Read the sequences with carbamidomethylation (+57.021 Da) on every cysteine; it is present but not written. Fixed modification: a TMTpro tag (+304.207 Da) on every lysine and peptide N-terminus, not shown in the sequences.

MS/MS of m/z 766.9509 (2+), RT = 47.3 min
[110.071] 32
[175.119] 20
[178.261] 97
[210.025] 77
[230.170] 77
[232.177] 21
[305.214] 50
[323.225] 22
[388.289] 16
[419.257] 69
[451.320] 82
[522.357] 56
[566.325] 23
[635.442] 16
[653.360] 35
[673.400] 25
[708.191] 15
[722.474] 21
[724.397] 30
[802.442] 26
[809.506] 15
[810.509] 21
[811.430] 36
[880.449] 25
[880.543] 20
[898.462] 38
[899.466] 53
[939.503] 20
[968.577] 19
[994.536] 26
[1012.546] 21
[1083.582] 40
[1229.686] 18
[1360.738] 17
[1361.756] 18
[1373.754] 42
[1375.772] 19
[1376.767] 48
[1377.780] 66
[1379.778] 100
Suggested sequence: NFSASSIAK
Posterior probability: 99%
Precursor error: +1.1 ppm
Bond coverage: 8 of 8
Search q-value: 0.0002
Protein match: Triadin (Trdn, E9Q9K5)
Organism: Mus musculus
Precursor neutral mass: 1531.887 Da
Assignments: 451.320 y1, 419.257 b1, 522.357 y2, 305.214 tag ion, 898.462 b6, 811.430 b5, 653.360 b3, 724.397 b4, 880.449 b6-18, 566.325 b2, 722.474 y4, 880.543 y6, 635.442 y3, 809.506 y5

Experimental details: Origin (species): Mus musculus. Conditions of this sample: material: heart. The proteins underwent trypsin digestion. Which instrument and fragmentation? Orbitrap Fusion Lumos and HCD.